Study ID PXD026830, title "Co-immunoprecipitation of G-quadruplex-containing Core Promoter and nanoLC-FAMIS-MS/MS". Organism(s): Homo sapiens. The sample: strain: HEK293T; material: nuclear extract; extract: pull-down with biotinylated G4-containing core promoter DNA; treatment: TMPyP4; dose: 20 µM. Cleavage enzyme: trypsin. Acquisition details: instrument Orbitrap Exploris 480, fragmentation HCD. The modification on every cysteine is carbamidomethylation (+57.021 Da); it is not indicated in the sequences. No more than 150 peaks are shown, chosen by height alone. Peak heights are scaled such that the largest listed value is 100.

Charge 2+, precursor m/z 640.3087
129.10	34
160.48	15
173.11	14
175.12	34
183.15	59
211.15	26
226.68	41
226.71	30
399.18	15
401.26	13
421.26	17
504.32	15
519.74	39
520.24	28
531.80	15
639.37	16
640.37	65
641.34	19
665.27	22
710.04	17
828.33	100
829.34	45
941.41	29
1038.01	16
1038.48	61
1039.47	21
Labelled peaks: y1 +R = 175.12, y5 = 665.27, y6 +Y = 828.33, y7 +I = 941.41, y8 +P = 1038.48, y8^2 = 519.74, int. LP-28 = 183.15, int. LP = 211.15, y8^2+i = 520.24, y8+i = 1039.47
Match: AGLPIYECNSR, almost certain, 99%
Mass error: +0.1 ppm
Matched intensity: 52%
Cleavages seen: 5 of 10
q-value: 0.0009
Organism: Homo sapiens